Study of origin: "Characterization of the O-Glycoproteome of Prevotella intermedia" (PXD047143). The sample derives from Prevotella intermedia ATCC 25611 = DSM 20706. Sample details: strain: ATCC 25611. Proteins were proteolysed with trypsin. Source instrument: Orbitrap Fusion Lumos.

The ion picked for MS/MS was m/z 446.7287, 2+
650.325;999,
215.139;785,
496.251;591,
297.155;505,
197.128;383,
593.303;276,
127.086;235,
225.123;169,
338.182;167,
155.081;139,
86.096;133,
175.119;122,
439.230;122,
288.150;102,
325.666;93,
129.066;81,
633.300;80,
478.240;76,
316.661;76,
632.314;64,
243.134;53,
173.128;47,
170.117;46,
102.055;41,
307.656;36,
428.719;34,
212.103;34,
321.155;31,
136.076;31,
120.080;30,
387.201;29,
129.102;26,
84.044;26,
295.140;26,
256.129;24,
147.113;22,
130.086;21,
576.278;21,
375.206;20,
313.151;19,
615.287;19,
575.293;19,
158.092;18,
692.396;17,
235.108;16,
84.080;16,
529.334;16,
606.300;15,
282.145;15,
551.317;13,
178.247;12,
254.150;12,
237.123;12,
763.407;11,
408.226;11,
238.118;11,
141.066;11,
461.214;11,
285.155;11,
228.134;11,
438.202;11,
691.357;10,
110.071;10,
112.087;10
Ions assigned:
175.119 y1
338.182 y2
439.230 y3
496.251 y4
593.303 y5
297.155 y5^2
650.325 y6
325.666 y6^2
763.407 y7
243.134 b2
158.092 y1-17
321.155 y2-17
478.240 y4-18
575.293 y5-18
576.278 y5-17
288.150 y5-18^2
632.314 y6-18
633.300 y6-17
316.661 y6-18^2
225.123 b2-18
282.145 b3-18
102.055 a1
215.139 a2
127.086 int(GP-28)
155.081 int(GP)
212.103 int(GPG)
238.118 int(PGT-18)
256.129 int(PGT)
313.151 int(GPGT)
84.044 immonium E-18
86.096 immonium L/I
112.087 immonium R-17
136.076 immonium Y
Shortlist:
1) EIGPGTYR (99%)
Modified residues: none; Monoisotopic mass: 891.4450 Da; Explained intensity: 83%; Bonds covered: 7 of 7; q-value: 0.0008; Order not fixed by the main ion series: none